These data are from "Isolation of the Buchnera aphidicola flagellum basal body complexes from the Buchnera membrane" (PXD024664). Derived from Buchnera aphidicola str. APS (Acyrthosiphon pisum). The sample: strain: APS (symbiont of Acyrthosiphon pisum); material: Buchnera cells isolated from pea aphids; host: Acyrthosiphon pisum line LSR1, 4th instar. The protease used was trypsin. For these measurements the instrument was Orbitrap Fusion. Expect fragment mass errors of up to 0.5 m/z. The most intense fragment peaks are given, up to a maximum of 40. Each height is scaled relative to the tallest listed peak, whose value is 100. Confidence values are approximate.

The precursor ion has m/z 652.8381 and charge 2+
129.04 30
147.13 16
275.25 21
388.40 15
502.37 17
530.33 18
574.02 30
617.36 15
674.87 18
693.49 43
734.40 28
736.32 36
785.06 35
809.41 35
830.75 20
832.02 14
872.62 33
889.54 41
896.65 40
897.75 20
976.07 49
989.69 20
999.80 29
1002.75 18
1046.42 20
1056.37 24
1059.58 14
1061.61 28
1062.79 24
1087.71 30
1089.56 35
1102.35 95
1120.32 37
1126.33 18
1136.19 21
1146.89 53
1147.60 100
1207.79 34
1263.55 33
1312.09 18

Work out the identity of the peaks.
147.13 y_1, 275.25 y_2, 388.40 y_3, 889.54 y_7, 1002.75 y_8, 1059.58 y_9, 1146.89 y_10, 574.02 y_10(2+), 617.36 y_11(2+), 530.33 b_6, 129.04 y_1-H2O

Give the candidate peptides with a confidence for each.
ASSGLNEEEIKK - almost certain, 99%

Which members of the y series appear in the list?
y1, y2, y3, y7, y8, y9, y10 and y11.

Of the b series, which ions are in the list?
b6.

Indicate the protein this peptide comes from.
Chaperone protein DnaK (dnaK, O32464), residues 503 to 514.

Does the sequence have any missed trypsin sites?
Yes; the enzyme missed 1, after K11.